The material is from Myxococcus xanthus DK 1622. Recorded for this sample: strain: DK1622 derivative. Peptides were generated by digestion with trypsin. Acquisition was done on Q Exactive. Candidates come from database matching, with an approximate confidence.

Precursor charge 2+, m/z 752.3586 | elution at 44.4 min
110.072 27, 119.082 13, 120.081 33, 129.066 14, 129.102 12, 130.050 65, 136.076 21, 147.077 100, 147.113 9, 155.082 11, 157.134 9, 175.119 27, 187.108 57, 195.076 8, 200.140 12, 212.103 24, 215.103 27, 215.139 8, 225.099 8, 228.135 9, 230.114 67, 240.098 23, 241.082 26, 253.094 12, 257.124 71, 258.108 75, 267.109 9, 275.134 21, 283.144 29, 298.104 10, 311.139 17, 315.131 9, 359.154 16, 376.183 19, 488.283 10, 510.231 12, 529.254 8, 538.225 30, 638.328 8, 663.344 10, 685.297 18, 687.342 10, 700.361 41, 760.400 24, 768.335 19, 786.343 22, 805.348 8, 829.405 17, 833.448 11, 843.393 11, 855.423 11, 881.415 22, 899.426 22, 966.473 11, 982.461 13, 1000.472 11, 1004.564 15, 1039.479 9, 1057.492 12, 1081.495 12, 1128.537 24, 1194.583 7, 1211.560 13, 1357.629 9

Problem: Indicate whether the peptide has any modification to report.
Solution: Yes, the following: deamidation on N4.

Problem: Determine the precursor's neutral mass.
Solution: Neutral mass: 1502.703 Da; formula: (m/z − 1.00728) × 2.

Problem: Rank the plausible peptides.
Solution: DVAN[Deamidated]HFTITGATQQ (0.95)

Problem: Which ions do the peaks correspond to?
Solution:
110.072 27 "H immonium", 119.082 13 "unassigned", 120.081 33 "F immonium", 129.066 14 "y1-H2O", 129.102 12 "unassigned", 130.050 65 "y1-NH3", 136.076 21 "unassigned", 147.077 100 "y1", 147.113 9 "unassigned", 155.082 11 "unassigned", 157.134 9 "unassigned", 175.119 27 "unassigned", 187.108 57 "a2", 195.076 8 "unassigned", 200.140 12 "unassigned", 212.103 24 "internal TQ-H2O", 215.103 27 "b2", 215.139 8 "internal TI", 225.099 8 "internal N[Deamidated]H-CO", 228.135 9 "unassigned", 230.114 67 "internal TQ", 240.098 23 "unassigned", 241.082 26 "unassigned", 253.094 12 "internal N[Deamidated]H", 257.124 71 "y2-H2O", 258.108 75 "y2-NH3", 267.109 9 "unassigned", 275.134 21 "y2", 283.144 29 "unassigned", 298.104 10 "unassigned", 311.139 17 "unassigned", 315.131 9 "unassigned", 359.154 16 "y3-NH3", 376.183 19 "y3", 488.283 10 "unassigned", 510.231 12 "a5", 529.254 8 "b10^2+", 538.225 30 "b5", 638.328 8 "unassigned", 663.344 10 "unassigned", 685.297 18 "b6", 687.342 10 "unassigned", 700.361 41 "y7-H2O", 760.400 24 "unassigned", 768.335 19 "b7-H2O", 786.343 22 "b7", 805.348 8 "unassigned", 829.405 17 "unassigned", 833.448 11 "unassigned", 843.393 11 "unassigned", 855.423 11 "unassigned", 881.415 22 "b8-H2O", 899.426 22 "b8", 966.473 11 "unassigned", 982.461 13 "b9-H2O", 1000.472 11 "b9", 1004.564 15 "unassigned", 1039.479 9 "b10-H2O", 1057.492 12 "b10", 1081.495 12 "unassigned", 1128.537 24 "b11", 1194.583 7 "unassigned", 1211.560 13 "b12-H2O", 1357.629 9 "b13"

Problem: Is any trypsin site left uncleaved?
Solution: No.

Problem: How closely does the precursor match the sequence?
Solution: +1.7 ppm, based on a calculated m/z of 752.3573.